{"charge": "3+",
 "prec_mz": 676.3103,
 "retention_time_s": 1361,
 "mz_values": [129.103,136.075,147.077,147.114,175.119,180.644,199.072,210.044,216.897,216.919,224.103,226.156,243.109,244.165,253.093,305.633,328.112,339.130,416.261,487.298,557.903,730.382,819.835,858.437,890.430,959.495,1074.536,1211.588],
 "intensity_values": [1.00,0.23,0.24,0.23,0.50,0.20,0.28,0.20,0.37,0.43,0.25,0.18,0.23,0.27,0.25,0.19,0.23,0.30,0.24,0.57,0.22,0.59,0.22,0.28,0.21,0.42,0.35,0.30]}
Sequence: ESANQSAQHDTQNEALQR
ID confidence: good, 90%
Also possible: none in contention
Modified residues: none | Elemental formula: C79H127N29O34 | Calculated monoisotopic mass: 2025.9100 Da | Explained intensity: 39% | Backbone bonds with an ion: 8 of 17 | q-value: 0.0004 | Observed mass: 2025.909 Da
Identified fragments: [(175.119, "y1"), (199.072, "b2-H2O"), (416.261, "y3"), (487.298, "y4"), (730.382, "y6"), (858.437, "y7"), (959.495, "y8"), (1074.536, "y9"), (1211.588, "y10")]

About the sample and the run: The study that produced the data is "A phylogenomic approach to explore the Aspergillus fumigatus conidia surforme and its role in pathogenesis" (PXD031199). Recorded for this sample: material: conidial surface peptides (trypsin shaving); medium: potato dextrose agar. The protease used was trypsin. What were the spectra measured on? Q Exactive HF.